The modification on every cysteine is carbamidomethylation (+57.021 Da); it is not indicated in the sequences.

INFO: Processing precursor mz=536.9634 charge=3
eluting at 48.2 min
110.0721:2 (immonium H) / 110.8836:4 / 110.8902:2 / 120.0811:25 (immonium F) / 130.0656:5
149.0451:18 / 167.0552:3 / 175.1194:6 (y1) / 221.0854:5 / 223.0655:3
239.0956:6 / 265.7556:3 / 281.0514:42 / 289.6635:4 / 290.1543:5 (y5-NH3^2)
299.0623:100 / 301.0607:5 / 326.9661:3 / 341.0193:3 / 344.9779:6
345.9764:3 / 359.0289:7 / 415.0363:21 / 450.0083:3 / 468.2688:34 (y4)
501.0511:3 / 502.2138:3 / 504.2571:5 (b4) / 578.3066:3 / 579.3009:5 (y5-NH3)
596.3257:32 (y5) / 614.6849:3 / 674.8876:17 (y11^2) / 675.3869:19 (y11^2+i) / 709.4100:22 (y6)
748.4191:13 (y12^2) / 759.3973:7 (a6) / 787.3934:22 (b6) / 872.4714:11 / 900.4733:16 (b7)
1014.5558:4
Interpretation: (+42.01)-AFSRPWLLQGHVR (confidence 0.99)
Chemical formula: C75H113N23O17; Share of listed intensity explained: 45%; Bond coverage: 8 of 12; Observed mass: 1607.868 Da

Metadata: Sample source (organism): Homo sapiens. The peptides come from proteins digested with trypsin. Fragmentation mode: HCD.